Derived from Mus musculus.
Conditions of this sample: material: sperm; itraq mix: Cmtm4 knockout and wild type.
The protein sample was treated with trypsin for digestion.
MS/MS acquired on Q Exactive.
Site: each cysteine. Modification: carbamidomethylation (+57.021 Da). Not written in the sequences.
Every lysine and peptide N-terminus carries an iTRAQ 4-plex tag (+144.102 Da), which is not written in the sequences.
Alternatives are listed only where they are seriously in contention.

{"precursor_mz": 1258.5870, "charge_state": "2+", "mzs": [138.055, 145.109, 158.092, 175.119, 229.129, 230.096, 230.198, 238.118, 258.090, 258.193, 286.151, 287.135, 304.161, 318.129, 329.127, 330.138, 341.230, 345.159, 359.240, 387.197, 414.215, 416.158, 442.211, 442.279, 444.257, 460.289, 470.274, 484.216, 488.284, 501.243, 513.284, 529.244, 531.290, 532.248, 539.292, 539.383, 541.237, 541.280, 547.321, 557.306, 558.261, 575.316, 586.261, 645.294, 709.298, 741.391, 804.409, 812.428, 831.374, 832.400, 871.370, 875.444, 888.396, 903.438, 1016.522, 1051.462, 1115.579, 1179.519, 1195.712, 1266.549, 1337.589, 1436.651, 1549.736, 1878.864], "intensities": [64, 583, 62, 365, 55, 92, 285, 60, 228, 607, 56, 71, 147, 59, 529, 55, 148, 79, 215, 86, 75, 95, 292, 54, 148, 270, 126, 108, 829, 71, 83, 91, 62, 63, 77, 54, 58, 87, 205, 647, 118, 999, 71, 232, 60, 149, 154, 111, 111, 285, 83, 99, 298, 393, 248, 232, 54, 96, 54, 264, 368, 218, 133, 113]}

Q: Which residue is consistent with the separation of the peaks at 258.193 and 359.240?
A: Gap: 101.047 | Match: threonine (T) | Residue mass: 101.048

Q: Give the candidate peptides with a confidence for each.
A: LTESPCALVASQYGWSGNM(ox)ER (99%)

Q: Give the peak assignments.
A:
m/z 175.119: y1
m/z 304.161: y2
m/z 709.298: y6
m/z 258.193: b1
m/z 359.240: b2
m/z 488.284: b3
m/z 575.316: b4
m/z 832.400: b6
m/z 903.438: b7
m/z 1016.522: b8
m/z 1115.579: b9
m/z 158.092: y1-NH3
m/z 286.151: y2-H2O
m/z 287.135: y2-NH3
m/z 387.197: y3-CH4SO
m/z 501.243: y4-CH4SO
m/z 558.261: y5-CH4SO
m/z 645.294: y6-CH4SO
m/z 831.374: y7-CH4SO
m/z 888.396: y8-CH4SO
m/z 1051.462: y9-CH4SO
m/z 1179.519: y10-CH4SO
m/z 1266.549: y11-CH4SO
m/z 1337.589: y12-CH4SO
m/z 1436.651: y13-CH4SO
m/z 1549.736: y14-CH4SO
m/z 341.230: b2-H2O
m/z 470.274: b3-H2O
m/z 557.306: b4-H2O
m/z 230.198: a1
m/z 460.289: a3
m/z 547.321: a4
m/z 804.409: a6
m/z 875.444: a7
m/z 230.096: int. PC-CO
m/z 258.090: int. PC
m/z 318.129: int. TES
m/z 329.127: int. PCA
m/z 345.159: int. CAL
m/z 416.158: int. SPCA
m/z 442.211: int. PCAL
m/z 541.280: int. PCALV
m/z 145.109: cleaved tag

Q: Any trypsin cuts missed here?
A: Zero.

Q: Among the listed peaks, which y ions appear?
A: y1, y2 and y6.